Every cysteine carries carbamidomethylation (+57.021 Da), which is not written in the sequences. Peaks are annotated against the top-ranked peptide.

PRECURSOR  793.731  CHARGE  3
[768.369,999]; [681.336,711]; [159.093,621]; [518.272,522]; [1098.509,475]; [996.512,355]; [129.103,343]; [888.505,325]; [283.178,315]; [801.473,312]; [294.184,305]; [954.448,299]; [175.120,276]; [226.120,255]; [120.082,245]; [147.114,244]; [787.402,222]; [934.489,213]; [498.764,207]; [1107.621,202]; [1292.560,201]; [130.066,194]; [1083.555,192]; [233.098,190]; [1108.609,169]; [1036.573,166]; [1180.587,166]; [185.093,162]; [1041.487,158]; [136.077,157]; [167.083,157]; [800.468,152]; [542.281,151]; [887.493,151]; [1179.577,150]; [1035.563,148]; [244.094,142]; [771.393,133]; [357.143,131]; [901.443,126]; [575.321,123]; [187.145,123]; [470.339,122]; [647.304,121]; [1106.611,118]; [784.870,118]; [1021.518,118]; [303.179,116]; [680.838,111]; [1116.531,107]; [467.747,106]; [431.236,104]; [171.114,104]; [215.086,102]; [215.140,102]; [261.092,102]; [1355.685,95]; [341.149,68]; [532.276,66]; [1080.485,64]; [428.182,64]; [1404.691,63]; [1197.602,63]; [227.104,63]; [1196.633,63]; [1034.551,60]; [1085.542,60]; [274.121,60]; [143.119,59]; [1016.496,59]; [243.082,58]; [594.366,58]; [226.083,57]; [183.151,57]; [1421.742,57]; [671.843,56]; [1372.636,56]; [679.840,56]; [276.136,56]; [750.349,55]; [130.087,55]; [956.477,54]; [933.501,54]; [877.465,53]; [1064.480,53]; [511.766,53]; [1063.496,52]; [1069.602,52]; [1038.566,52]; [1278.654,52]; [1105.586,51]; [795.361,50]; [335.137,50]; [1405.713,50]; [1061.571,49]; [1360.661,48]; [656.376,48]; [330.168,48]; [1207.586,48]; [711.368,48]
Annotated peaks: immonium Y at 136.077 | immonium W at 159.093 | y1 at 175.120 | y2 at 303.179 | y3 at 431.236 | y4 at 518.272 | y5 at 681.336 | y6 at 768.369 | y7 at 954.448 | y8 at 1041.487 | y9-H2O at 1080.485 | y9 at 1098.509
Hits: {"[Acetyl]-PVKPTLVCSSAVGSWSYSQQR": "90%"}
Share of listed intensity explained: 30%
Bond coverage: 9 of 20
Species: Homo sapiens

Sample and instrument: The sample was obtained from Homo sapiens. Fragmentation by HCD.